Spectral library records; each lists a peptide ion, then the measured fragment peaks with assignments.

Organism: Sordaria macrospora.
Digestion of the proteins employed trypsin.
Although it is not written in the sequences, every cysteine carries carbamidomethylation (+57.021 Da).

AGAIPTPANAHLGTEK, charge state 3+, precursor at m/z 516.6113
129.066 11 b2
129.102 4 y1-H2O
130.086 3 y1-NH3
141.102 4 internal-PA-CO
147.113 4 y1
155.081 16
157.134 9
169.097 6 internal-PA
171.113 28 internal-LG
173.129 18
175.119 2
181.097 3 internal-PT-H2O
196.370 3
197.128 3
199.108 17 internal-PT
199.180 4
201.124 14
215.139 4
227.176 2
242.150 2 internal-GAI
244.166 2
258.146 2 y2-H2O
268.166 1
283.140 4 internal-PAN
285.192 23 a4
313.187 5 b4
354.176 2 internal-PANA
359.196 4 y3-H2O
399.198 49
434.225 7 y4
436.199 1
463.239 2
470.745 2 y9 2+
491.235 7 internal-PANAH
510.267 2 y10-H2O 2+
533.303 3
547.308 6 y5
549.282 1
569.794 5 y11 2+
590.327 12 b7-H2O
604.318 6 internal-PANAHL
609.313 1 y12-H2O 2+
618.321 2 y12 2+
636.312 2
661.358 8
684.366 11 y6
692.297 2
718.386 36
726.389 3
755.404 6 y7
762.386 1
772.416 4
790.389 4
805.379 3
831.473 11
852.409 1
869.448 14 y8
870.436 1
891.430 6
909.432 2
940.482 10 y9
951.454 3
1019.518 3 y10-H2O
1037.531 100 y10
1138.572 3
1148.562 6
Reliability: 98%

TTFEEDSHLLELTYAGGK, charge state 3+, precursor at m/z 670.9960
141.067 3
147.113 14 y1
157.097 38
159.077 7
159.091 4
175.108 100 a2
185.092 24 b2-H2O
186.124 4 y2-H2O
187.144 6 internal-LT-CO
201.124 3
203.103 62 b2
204.134 21 y2
215.139 5 internal-LT
221.128 20 internal-TF-CO
225.099 8 internal-SH
228.136 4
243.133 3 internal-LE
249.123 31 internal-TF
261.156 52 y3
272.174 3
277.119 28 internal-FE
332.154 4 b3-H2O
332.194 38 y4
338.183 6 internal-SHL
369.251 7
430.188 3
441.178 5
469.171 4 internal-EDSH
495.257 36 y5
526.544 4
580.206 6
596.301 50 y6
598.211 13
644.846 5 y12 2+
691.373 5 y7-H2O
702.370 5 y13 2+
709.394 48 y7
711.296 4
717.279 8
718.297 5
727.270 5
745.280 12
758.386 24
767.379 30
813.909 6
822.402 8 y15-H2O 2+
822.894 22 y15-NH3 2+
824.375 8
830.363 7
831.396 10 y15 2+
831.905 50
838.432 64 y8
858.359 31
887.427 6
896.436 7 y16-NH3 2+
904.933 12 y16 2+
905.440 84
920.436 5
943.445 6
951.517 96 y9
955.971 8
971.445 8
972.460 6
1044.484 15
1064.607 78 y10
1100.481 9
1124.564 5
1146.873 6
1157.555 15
1201.649 17 y11
1288.669 6 y12
1289.663 7 y12 isotope
1296.620 7
1315.599 6
1533.725 7
1606.701 6
Reliability: 99%

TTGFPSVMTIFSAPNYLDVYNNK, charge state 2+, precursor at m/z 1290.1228
185.091 11 b2-H2O
194.005 5
242.113 14 b3-H2O
257.453 6
260.125 7 b3
266.149 20 internal-PSV-H2O
284.161 8 internal-PSV
375.198 7 y3
379.195 12
498.236 17
508.727 4
538.268 29 y4
539.257 5
603.283 9
611.319 8
637.333 22 y5
673.612 7
752.353 19 y6
865.434 11 y7
1222.564 17 y10-NH3
1239.594 100 y10
1310.624 32 y11
1311.620 36 y11 isotope
1397.657 57 y12
1544.702 75 y13
1545.746 38
1614.332 11
1658.771 20
1759.611 2
1759.690 4
1759.769 8
1759.849 9
1759.928 4
1760.007 2
1888.630 1
1888.718 2
1888.806 3
1888.895 3
1888.983 2
1889.601 1
1889.689 4
1889.777 8
1889.865 12 y16
1889.954 10
1890.042 6
1890.130 2
2172.805 1
2172.914 3
2173.023 4 y19
2173.132 4
2173.241 3
2173.350 1
Reliability: 90%

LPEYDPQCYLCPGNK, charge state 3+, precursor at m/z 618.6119
129.099 7
130.086 2 y1-NH3
131.117 2
133.043 23 immonium C(cam)
136.076 52 immonium Y
143.117 1
147.113 5 y1
155.081 2 internal-PG
175.118 1
183.149 5 a2
187.144 10
198.124 2 internal-PQ-CO
198.144 1
199.107 1 internal-PE-CO
205.064 2
205.096 1
211.144 5 b2
226.118 27 internal-PQ
227.102 9 internal-PE
244.129 2 y2-NH3
249.160 4
261.155 4 y2
269.125 10 internal-PGN
270.109 4
274.121 4 internal-LC
275.103 1
277.151 2
283.139 2
287.135 5
288.134 3 y5 2+
295.140 2
296.107 8 internal-CY-CO
298.140 1
301.150 2 y3-NH3
318.177 9 y3
324.099 4 internal-CY
340.185 6 b3
341.134 2
346.179 1
352.133 3
367.111 1
380.192 3
386.148 6 internal-PQC
390.167 5 internal-PEY
397.218 7 y4-H2O
398.204 11 y4-NH3
399.138 1
415.229 100 y4
422.197 6
429.155 3 internal-CPGN
437.187 9 internal-CYL
445.672 2
454.217 1
456.708 3
475.256 3 a4
499.232 2
503.250 5 b4
505.191 29 internal-PEYD
506.211 2
527.325 2
549.215 3 internal-PQCY
557.248 8
558.234 12 y5-NH3
569.792 1
575.260 44 y5
576.275 2
600.262 3 b5-H2O
662.296 5 internal-PQCYL
688.345 37 y6
691.084 2
730.306 2 internal-PEYDPQ
732.357 28
751.860 11
815.376 2
843.387 26 b7
844.403 2
851.407 35 y7
895.391 2
912.411 17
986.394 3 b8-NH3
1003.424 12 b8
1011.438 32 y8
1166.465 8
Reliability: 99%

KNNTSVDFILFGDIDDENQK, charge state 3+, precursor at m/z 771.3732
159.112 2
201.123 3
205.097 4 internal-FG
217.134 2
233.129 2
233.164 13 internal-FI-CO
235.106 2 internal-DF-CO
243.108 3 internal-NQ
245.128 3
257.161 2 y2-H2O
258.145 5 y2-NH3
261.123 3
261.159 6 internal-FI
263.102 3 internal-DF
275.171 4 y2
289.161 2
300.191 2
320.124 13 internal-FGD
348.191 2
355.160 4
360.103 2 internal-DDE
360.192 6
372.189 4 y3-NH3
376.188 3 internal-DFI
380.182 2 b7 2+
389.214 16 y3
405.214 5
433.210 5 internal-LFGD
440.222 2 b4-H2O
458.236 2 b4
483.217 2
489.274 3 internal-DFIL
490.209 2
500.246 5 y4-H2O
501.233 4 y4-NH3
518.256 13 y4
545.265 3 b5
546.281 2
548.234 2
591.266 2
601.371 4
616.254 2 y5-NH3
626.323 3 b6-H2O
633.286 23 y5
641.316 2
644.335 8 b6
674.362 2
698.332 9
731.287 3 y6-NH3
741.347 2 b7-H2O
742.341 2 b7-NH3
748.310 49 y6
759.365 36 b7
797.496 9
812.377 16
827.410 2
844.366 2 y7-NH3
861.399 31 y7
871.391 2
872.425 3
878.430 2 a8
887.344 2
888.428 5 b8-H2O
889.414 15
906.431 76 b8
925.459 14
959.393 2 y8-NH3
970.011 4
973.528 3
974.487 3
976.421 29 y8
984.466 3
991.522 8 a9
1001.503 6 b9-H2O
1002.494 14 b9-NH3
1015.432 3 y9-H2O
1016.421 6 y9-NH3
1017.410 4
1019.515 78 b9
1033.443 100 y9
1042.600 4
1044.569 3
1104.590 3
1114.580 4 b10-H2O
1116.565 2
1132.595 36 b10
1134.584 2
1139.581 4
1140.566 2
1162.492 2 y10-H2O
1163.488 8 y10-NH3
1180.511 66 y10
1182.503 2
1287.688 4
1293.593 18 y11
1451.704 3 b13
1452.737 4
1498.687 2
1514.728 6
1913.956 2
Reliability: 99%